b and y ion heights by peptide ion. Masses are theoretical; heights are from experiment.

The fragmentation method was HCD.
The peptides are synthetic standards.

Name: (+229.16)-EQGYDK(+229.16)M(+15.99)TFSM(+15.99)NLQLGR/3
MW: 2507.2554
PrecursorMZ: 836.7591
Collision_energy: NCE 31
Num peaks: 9
175.119 25 y1
359.213 25 b1
487.271 12 b2
590.324 12 b6^2
822.383 100 b5
831.416 62 b10^2
843.947 38 y12^2
1081.546 25 y9
1082.526 25 b14^2

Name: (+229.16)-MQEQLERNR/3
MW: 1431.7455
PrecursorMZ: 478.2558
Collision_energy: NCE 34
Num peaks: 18
175.119 56 y1
223.135 52 y3^2
287.656 5 y4^2
289.162 15 y2
344.198 4 y5^2
361.211 56 b1
408.228 100 y6^2
445.263 9 y3
472.749 7 y7^2
489.269 64 b2
536.778 21 y8^2
572.803 18 b7^2
574.306 8 y4
618.312 78 b3
629.824 62 b8^2
746.370 34 b4
859.455 7 b5
988.497 10 b6

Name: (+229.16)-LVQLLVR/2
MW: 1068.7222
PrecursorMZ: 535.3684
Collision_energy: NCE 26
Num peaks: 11
175.119 100 y1
274.187 5 y2
343.254 33 b1
442.323 14 b2
500.355 5 y4
570.381 17 b3
628.414 13 y5
683.465 49 b4
727.482 42 y6
796.549 80 b5
895.618 84 b6